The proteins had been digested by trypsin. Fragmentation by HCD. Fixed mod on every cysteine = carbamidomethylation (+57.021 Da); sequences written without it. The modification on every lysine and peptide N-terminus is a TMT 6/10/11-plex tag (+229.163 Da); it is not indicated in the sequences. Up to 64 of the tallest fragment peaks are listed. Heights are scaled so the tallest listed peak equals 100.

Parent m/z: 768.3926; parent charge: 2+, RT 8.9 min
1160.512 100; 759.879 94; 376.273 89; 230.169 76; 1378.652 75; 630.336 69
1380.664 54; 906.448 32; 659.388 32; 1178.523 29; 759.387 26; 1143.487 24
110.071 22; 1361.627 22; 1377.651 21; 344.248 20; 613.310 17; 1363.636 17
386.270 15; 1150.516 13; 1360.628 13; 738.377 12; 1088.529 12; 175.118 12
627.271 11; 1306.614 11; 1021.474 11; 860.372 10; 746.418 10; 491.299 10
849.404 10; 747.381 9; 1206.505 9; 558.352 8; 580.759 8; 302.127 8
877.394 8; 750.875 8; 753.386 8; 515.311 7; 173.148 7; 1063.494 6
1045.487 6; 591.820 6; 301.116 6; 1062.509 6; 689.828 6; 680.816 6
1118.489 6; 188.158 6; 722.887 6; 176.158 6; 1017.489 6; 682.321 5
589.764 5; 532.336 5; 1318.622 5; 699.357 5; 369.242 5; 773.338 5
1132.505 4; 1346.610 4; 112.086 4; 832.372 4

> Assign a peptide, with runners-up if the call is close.
REDCSPADK (confident)

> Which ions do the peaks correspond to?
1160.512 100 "b8"; 759.879 94 "parent-NH3++"; 376.273 89 "y1"; 230.169 76 "intact tag"; 1378.652 75 "none"; 630.336 69 "b3"
1380.664 54 "none"; 906.448 32 "y6"; 659.388 32 "y4"; 1178.523 29 "none"; 759.387 26 "parent-H2O++"; 1143.487 24 "b8-NH3"
110.071 22 "none"; 1361.627 22 "none"; 1377.651 21 "none"; 344.248 20 "none"; 613.310 17 "b3-NH3"; 1363.636 17 "none"
386.270 15 "b1"; 1150.516 13 "y8"; 1360.628 13 "none"; 738.377 12 "none"; 1088.529 12 "none"; 175.118 12 "none"
627.271 11 "none"; 1306.614 11 "none"; 1021.474 11 "y7"; 860.372 10 "b5-NH3"; 746.418 10 "y5"; 491.299 10 "y2"
849.404 10 "a5"; 747.381 9 "none"; 1206.505 9 "none"; 558.352 8 "none"; 580.759 8 "b8++"; 302.127 8 "none"
877.394 8 "b5"; 750.875 8 "none"; 753.386 8 "none"; 515.311 7 "b2"; 173.148 7 "none"; 1063.494 6 "none"
1045.487 6 "b7"; 591.820 6 "none"; 301.116 6 "none"; 1062.509 6 "none"; 689.828 6 "none"; 680.816 6 "none"
1118.489 6 "none"; 188.158 6 "none"; 722.887 6 "none"; 176.158 6 "none"; 1017.489 6 "a7"; 682.321 5 "none"
589.764 5 "none"; 532.336 5 "none"; 1318.622 5 "none"; 699.357 5 "none"; 369.242 5 "none"; 773.338 5 "b4-NH3"
1132.505 4 "y8-H2O"; 1346.610 4 "none"; 112.086 4 "Imm-R-NH3"; 832.372 4 "none"

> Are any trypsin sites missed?
Yes, 1: after R1.

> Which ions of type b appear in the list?
b1, b2, b3, b5, b7 and b8.

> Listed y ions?
y1, y2, y4, y5, y6, y7 and y8.